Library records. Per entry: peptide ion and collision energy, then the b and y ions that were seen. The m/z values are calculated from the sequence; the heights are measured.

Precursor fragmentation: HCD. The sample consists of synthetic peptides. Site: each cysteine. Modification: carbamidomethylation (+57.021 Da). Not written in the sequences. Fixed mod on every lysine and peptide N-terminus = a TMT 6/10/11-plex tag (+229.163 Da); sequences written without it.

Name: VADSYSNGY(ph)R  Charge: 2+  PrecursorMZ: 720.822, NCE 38
175.119 (54) "y1+"
329.239 (56) "b1+"
400.276 (24) "b2+"
418.149 (4) "y2+"
475.170 (97) "y3+"
515.303 (100) "b3+"
589.213 (4) "y4+"
602.335 (29) "b4+"
676.245 (6) "y5+"
765.398 (23) "b5+"
839.308 (4) "y6+"
852.430 (17) "b6+"
926.340 (34) "y7+"
966.473 (4) "b7+"
1023.494 (4) "b8+"
1041.367 (6) "y8+"
1112.404 (15) "y9+"

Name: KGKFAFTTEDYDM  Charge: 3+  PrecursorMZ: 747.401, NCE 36
150.058 (33) "y1+"
265.085 (39) "y2+"
294.218 (6) "b1++"
501.357 (8) "b3++"
574.892 (12) "b4++"
610.410 (26) "b5++"
683.944 (26) "b6++"
734.468 (24) "b7++"
784.992 (12) "b8++"
849.513 (18) "b9++"
907.027 (100) "b10++"
988.558 (4) "b11++"
1046.072 (16) "b12++"

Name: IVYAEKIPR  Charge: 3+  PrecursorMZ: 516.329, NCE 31
175.119 (17) "y1+"
272.172 (16) "y2+"
343.254 (17) "b1+"
371.760 (37) "y4++"
385.256 (4) "y3+"
442.323 (19) "b2+"
471.800 (5) "y6++"
553.332 (17) "y7++"
581.865 (100) "b6++"
602.866 (59) "y8++"
605.386 (18) "b3+"
638.407 (91) "b7++"
676.423 (16) "b4+"
686.934 (21) "b8++"
742.514 (4) "y4+"
805.466 (21) "b5+"
871.556 (3) "y5+"
942.593 (6) "y6+"
1105.657 (9) "y7+"
1204.725 (5) "y8+"

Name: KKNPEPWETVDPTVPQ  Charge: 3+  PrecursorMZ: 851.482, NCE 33
147.076 (17) "y1+"
244.129 (100) "y2+"
343.198 (2) "y3+"
529.868 (2) "b3++"
587.428 (1) "b1+"
642.916 (9) "b5++"
784.482 (2) "b7++"
849.003 (6) "b8++"
899.527 (6) "b9++"
949.061 (5) "b10++"
1006.575 (25) "b11++"
1058.729 (2) "b3+"
1105.625 (3) "b13++"
1284.824 (3) "b5+"

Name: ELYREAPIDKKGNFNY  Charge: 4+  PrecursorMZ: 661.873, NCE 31
182.081 (6) "y1+"
296.124 (5) "y2+"
359.213 (17) "b1+"
396.234 (34) "b4++"
460.756 (26) "b5++"
472.297 (19) "b2+"
496.274 (17) "b6++"
551.984 (8) "y10+++"
558.659 (4) "b10+++"
601.343 (5) "b8++"
635.360 (17) "b3+"
658.856 (100) "b9++"
664.890 (75) "y7++"
670.711 (2) "y13+++"
677.745 (2) "b11+++"
722.403 (10) "y8++"
734.766 (3) "b13+++"
762.760 (9) "y15+++"
778.945 (5) "y9++"
821.804 (3) "b15+++"
827.472 (39) "y10++"
837.485 (2) "b10++"
862.990 (12) "y11++"
927.512 (6) "y12++"

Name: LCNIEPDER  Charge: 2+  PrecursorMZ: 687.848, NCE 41
175.119 (42) "y1+"
304.162 (100) "y2+"
343.254 (17) "b1+"
419.188 (1) "y3+"
503.285 (16) "b2+"
516.241 (20) "y4+"
617.328 (37) "b3+"
645.284 (2) "y5+"
730.412 (13) "b4+"
758.368 (2) "y6+"
859.455 (12) "b5+"
872.411 (2) "y7+"
1032.442 (5) "y8+"
1071.534 (5) "b7+"

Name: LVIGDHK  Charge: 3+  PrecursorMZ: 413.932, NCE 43
257.171 (42) "y2++"
343.254 (100) "b1+"
376.276 (96) "y1+"
442.323 (74) "b2+"
513.335 (25) "y2+"
555.407 (4) "b3+"
612.428 (7) "b4+"
685.383 (4) "y4+"
727.455 (7) "b5+"

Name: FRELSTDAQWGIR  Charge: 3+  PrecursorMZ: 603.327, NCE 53
175.119 (100) "y1+"
266.156 (2) "y4++"
267.173 (30) "b2++"
288.203 (8) "y2+"
331.695 (12) "b3++"
345.224 (26) "y3+"
377.239 (41) "b1+"
388.237 (3) "b4++"
431.753 (6) "b5++"
482.277 (3) "b6++"
531.304 (19) "y4+"
533.340 (5) "b2+"
539.790 (62) "b7++"
575.309 (5) "b8++"
659.362 (5) "y5+"
662.382 (4) "b3+"
730.399 (19) "y6+"
775.466 (1) "b4+"
1033.506 (3) "y9+"
1078.573 (14) "b7+"